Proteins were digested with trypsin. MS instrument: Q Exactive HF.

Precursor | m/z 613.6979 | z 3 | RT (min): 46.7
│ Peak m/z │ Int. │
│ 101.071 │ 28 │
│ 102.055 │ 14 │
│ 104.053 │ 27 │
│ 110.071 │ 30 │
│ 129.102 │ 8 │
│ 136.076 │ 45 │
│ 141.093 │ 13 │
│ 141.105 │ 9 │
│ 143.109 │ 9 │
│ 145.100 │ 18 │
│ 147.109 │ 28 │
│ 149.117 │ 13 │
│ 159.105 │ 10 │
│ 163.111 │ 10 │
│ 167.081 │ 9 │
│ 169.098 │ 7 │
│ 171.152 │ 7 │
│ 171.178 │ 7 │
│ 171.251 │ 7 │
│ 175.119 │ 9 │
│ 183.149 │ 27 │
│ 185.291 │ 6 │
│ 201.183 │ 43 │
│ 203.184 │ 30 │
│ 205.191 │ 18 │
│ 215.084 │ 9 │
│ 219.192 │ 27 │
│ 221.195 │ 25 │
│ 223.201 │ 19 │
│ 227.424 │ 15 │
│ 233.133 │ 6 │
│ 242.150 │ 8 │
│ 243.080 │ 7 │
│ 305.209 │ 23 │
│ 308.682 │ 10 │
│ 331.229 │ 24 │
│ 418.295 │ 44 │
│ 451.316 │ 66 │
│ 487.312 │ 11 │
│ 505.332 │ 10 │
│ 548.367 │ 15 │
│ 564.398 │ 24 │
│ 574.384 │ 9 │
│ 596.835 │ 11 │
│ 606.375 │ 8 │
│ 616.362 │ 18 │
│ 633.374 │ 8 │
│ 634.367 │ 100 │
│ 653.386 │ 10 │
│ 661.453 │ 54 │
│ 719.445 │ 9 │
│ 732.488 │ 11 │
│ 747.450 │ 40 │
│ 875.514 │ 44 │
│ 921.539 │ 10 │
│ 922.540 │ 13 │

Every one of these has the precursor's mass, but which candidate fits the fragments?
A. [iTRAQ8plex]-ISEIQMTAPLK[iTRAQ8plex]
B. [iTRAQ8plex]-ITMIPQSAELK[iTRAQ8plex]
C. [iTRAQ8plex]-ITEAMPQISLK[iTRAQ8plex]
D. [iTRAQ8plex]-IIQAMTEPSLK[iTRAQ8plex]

[iTRAQ8plex]-ISEIQMTAPLK[iTRAQ8plex] (A).

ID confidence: near certain, 99%
Explained peaks:
  634.367 b3+
  451.316 y1+
  661.453 y3+
  875.514 b5+
  418.295 b1+
  747.450 b4+
  101.071 imm Q
  104.053 imm M
  331.229 y3++
  564.398 y2+
  305.209 intact tag
  616.362 b3-H2O+
  102.055 imm E
  732.488 y4+
  487.312 b2-H2O+
  505.332 b2+
  242.150 internal IQ
  606.375 a3+